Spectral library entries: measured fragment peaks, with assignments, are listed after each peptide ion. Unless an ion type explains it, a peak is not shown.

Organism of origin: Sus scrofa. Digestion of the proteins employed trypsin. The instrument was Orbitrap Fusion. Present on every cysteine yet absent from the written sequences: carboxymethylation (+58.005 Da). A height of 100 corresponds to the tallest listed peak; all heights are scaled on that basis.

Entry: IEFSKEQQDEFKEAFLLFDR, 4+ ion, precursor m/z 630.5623
(175.120 42%) y1
(215.140 100%) a2
(243.135 61%) b2
(276.173 10%) internal FK
(290.149 10%) y2
(437.218 62%) y3
(492.249 9%) internal EFSK
(550.303 83%) y4
(569.822 14%) y9++
(643.356 11%) y10++
(663.388 55%) y5
(710.695 13%) y17+++
(711.028 20%) y17+++ isotope
(759.717 47%) y18+++
(765.389 10%) y12++
(802.731 18%) y19+++
(810.456 65%) y6
(820.907 10%) y13-NH3++
(881.493 70%) y7
(884.940 17%) y14-NH3++
(893.451 14%) y14++
(948.968 10%) y15-H2O++
(957.971 30%) y15++
(1010.536 83%) y8
(1022.017 14%) y16++
(1065.535 18%) y17++
(1138.629 19%) y9
Estimated probability: 90%

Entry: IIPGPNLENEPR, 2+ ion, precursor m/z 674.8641
(127.086 5%) internal PG-CO
(155.082 7%) internal PG
(175.119 7%) y1
(199.181 14%) a2
(212.104 5%) internal PN
(272.173 31%) y2
(484.747 33%) y8++
(513.256 8%) y9++
(515.261 8%) y4
(561.784 100%) y10++
(644.305 19%) y5
(757.389 13%) y6
(871.427 8%) y7
(968.485 11%) y8
(1025.505 23%) y9
(1122.558 31%) y10
Estimated probability: 99%

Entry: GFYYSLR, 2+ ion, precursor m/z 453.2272
(120.081 62%) imm. F
(136.076 97%) imm. Y
(158.093 6%) y1-NH3
(173.129 6%) internal SL-CO
(175.120 24%) y1
(177.103 95%) a2
(201.125 5%) internal SL
(205.099 8%) b2
(251.104 2%) internal YS
(271.178 7%) y2-NH3
(288.205 5%) y2
(299.141 17%) internal YY-CO
(327.136 5%) internal YY
(358.211 8%) y3-NH3
(368.164 1%) b3
(375.238 41%) y3
(396.158 4%) internal YYS-H2O
(414.169 4%) internal YYS
(444.227 2%) precursor-H2O++
(520.291 5%) y4-H2O
(521.278 7%) y4-NH3
(538.302 87%) y4
(683.354 3%) y5-H2O
(684.343 5%) y5-NH3
(701.365 100%) y5
Estimated probability: 99%

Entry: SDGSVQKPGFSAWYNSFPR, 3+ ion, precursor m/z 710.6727
(159.092 36%) imm. W
(175.119 6%) y1
(203.067 8%) b2
(228.135 6%) internal VQ
(255.146 7%) y2-NH3
(260.088 8%) b3
(272.173 16%) y2
(329.110 8%) b4-H2O
(419.243 8%) y3
(428.180 8%) b5-H2O
(460.223 7%) internal PGFSA
(476.722 6%) y7-NH3++
(506.275 23%) y4
(574.250 7%) b6
(603.298 6%) y5-NH3
(620.319 71%) y5
(702.344 7%) b7
(714.840 9%) y12++
(715.345 9%) y12++ isotope
(766.360 6%) y6-NH3
(778.890 16%) y13++
(783.383 100%) y6
(834.410 13%) y14-NH3++
(935.972 7%) y16++
(969.463 57%) y7
(1040.501 18%) y8
(1127.534 16%) y9
(1143.549 8%) b12-H2O
(1161.561 21%) b12
(1428.676 54%) y12
Estimated probability: 99%